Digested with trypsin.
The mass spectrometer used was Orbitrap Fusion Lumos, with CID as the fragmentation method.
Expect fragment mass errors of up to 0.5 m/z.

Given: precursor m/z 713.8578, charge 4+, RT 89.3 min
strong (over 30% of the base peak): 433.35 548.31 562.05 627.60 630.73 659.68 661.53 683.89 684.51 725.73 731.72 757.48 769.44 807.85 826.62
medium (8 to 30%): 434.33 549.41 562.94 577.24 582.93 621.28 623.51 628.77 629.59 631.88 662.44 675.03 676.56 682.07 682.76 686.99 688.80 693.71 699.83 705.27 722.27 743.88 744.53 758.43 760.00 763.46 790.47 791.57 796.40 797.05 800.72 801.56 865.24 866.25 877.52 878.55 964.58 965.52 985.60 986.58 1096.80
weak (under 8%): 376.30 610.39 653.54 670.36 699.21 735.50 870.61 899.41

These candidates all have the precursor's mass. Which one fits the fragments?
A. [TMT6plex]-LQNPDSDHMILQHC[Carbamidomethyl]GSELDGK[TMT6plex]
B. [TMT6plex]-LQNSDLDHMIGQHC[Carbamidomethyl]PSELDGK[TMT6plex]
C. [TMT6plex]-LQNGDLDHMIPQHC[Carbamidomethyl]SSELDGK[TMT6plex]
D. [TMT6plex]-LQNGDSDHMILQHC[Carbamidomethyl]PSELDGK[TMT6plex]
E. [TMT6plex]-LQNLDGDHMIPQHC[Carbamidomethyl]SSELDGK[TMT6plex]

(C)

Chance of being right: 99%
Fragment ions:
ion	m/z
y1	376.30
y2	433.35
y3	548.31
y4	661.53
y5	790.47
y6	877.52
y7	964.58
y11 2+	743.88
y12 2+	800.72
y13 2+	866.25
b5	757.48
b6	870.61
b7	985.60
b8 2+	562.05
b9 2+	627.60
b10 2+	683.89
b12 2+	796.40
b13 2+	865.24
b14 3+	630.73
b15 3+	659.68
b17 2+	1096.80
b18 3+	769.44
b20 3+	826.62
b10-H2O 2+	675.03
y2 isotope	434.33
y3 isotope	549.41
y4 isotope	662.44
b5 isotope	758.43
y6 isotope	878.55
y7 isotope	965.52
b7 isotope	986.58